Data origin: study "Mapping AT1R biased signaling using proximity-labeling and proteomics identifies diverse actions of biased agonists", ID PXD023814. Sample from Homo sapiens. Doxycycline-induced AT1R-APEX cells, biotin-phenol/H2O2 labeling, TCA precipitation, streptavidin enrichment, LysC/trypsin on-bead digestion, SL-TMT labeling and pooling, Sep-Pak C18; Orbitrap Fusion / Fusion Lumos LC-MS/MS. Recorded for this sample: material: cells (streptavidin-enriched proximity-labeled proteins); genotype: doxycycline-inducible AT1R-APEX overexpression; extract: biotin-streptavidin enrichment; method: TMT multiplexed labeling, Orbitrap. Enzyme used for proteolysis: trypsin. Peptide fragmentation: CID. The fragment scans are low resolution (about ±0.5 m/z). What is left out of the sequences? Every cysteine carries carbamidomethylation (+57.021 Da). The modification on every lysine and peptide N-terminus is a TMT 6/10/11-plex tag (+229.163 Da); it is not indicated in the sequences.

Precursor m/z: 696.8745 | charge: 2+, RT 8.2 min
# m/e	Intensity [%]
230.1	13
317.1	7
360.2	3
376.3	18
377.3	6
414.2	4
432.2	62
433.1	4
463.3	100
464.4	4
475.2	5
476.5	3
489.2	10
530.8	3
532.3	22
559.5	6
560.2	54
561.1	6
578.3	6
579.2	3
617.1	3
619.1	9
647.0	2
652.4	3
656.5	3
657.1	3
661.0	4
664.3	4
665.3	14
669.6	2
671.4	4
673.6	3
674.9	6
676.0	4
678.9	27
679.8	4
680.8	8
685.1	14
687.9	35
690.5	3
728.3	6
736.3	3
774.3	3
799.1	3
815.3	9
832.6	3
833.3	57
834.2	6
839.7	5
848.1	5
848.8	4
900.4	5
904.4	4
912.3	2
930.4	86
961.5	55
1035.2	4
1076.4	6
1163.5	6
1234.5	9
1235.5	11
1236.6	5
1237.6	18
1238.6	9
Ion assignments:
317.1,b1
376.3,y1
377.3,y1 isotope
414.2,b2-H2O
432.2,b2
433.1,b2 isotope
463.3,y2
464.4,y2 isotope
489.2,b3
532.3,a4
560.2,b4
561.1,b4 isotope
578.3,y3
579.2,y3 isotope
665.3,y4
687.9,parent-H2O++
728.3,b6
815.3,b7
833.3,y6
834.2,y6 isotope
904.4,y7
912.3,b8-H2O
930.4,b8
961.5,y8
1076.4,y9
Call: SDGAPASDSK (99%)
Mods: only the fixed ones
Molecular formula: C52[13C]8H99N13[15N]2O22
Bonds covered: 8 of 9
Protein: Brain acid soluble protein 1 (BASP1, P80723)
Measured neutral mass: 1391.734 Da
Residues the ladder does not order: P5-A6